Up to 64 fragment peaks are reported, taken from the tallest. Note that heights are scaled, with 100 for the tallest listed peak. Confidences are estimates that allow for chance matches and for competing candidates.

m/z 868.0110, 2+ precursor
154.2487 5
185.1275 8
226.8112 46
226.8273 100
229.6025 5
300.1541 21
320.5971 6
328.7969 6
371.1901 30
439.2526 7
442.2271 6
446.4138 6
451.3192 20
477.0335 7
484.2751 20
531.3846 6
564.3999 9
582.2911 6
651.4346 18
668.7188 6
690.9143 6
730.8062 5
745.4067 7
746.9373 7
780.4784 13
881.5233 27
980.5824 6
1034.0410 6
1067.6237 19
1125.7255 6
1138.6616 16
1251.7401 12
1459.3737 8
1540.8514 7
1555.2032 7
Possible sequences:
1. ALDAIIASVTESLK[TMTpro] [high]
Monoisotopic mass: 1734.0100 Da | Precursor error: -1.4 ppm | Intensity explained: 45% | Bond coverage: 12 of 13 | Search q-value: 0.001 | Order not shown by the fragments: A1-L2
Fragment matches:
154.2487 5 unknown
185.1275 8 b2
226.8112 46 unknown
226.8273 100 unknown
229.6025 5 unknown
300.1541 21 b3
320.5971 6 unknown
328.7969 6 unknown
371.1901 30 b4
439.2526 7 unknown
442.2271 6 unknown
446.4138 6 unknown
451.3192 20 y1
477.0335 7 unknown
484.2751 20 b5
531.3846 6 unknown
564.3999 9 y2
582.2911 6 unknown
651.4346 18 y3
668.7188 6 unknown
690.9143 6 unknown
730.8062 5 unknown
745.4067 7 unknown
746.9373 7 unknown
780.4784 13 y4
881.5233 27 y5
980.5824 6 y6
1034.0410 6 unknown
1067.6237 19 y7
1125.7255 6 unknown
1138.6616 16 y8
1251.7401 12 y9
1459.3737 8 unknown
1540.8514 7 unknown
1555.2032 7 unknown

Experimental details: Digestion was done with trypsin. The measurements were made on Orbitrap Fusion Lumos.